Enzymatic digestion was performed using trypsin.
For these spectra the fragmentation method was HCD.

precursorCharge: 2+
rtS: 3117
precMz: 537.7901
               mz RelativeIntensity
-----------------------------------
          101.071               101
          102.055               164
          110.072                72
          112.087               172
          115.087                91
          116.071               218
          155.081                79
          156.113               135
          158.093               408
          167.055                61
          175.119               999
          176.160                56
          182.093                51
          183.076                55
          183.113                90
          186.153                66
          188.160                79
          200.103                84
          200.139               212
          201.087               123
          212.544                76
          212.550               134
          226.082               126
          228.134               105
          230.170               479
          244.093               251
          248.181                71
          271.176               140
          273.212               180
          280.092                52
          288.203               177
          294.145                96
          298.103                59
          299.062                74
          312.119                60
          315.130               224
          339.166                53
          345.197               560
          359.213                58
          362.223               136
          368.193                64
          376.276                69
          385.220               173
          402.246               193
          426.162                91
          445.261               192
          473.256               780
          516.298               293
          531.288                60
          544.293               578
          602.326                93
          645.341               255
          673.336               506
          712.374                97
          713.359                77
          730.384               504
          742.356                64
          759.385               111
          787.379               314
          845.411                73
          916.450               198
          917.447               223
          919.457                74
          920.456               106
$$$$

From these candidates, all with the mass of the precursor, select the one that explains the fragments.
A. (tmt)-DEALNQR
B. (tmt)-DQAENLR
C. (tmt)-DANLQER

Answer: B
Per candidate, the matched b and y ions number 3 for A, 11 for B and 3 for C.

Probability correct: 99%
Annotation: 175.119 y1; 288.203 y2; 402.246 y3; 531.288 y4; 602.326 y5; 730.384 y6; 345.197 b1; 473.256 b2; 544.293 b3; 673.336 b4; 787.379 b5; 158.093 y1-NH3; 271.176 y2-NH3; 385.220 y3-NH3; 712.374 y6-H2O; 713.359 y6-NH3; 445.261 a2; 516.298 a3; 645.341 a4; 759.385 a5; 183.076 internal AE-H2O; 200.103 internal QA; 200.139 internal NL-CO; 201.087 internal AE; 226.082 internal EN-H2O; 228.134 internal NL; 244.093 internal EN; 315.130 internal AEN; 101.071 imm(Q); 102.055 imm(E); 112.087 imm(R-NH3); 230.170 intact tag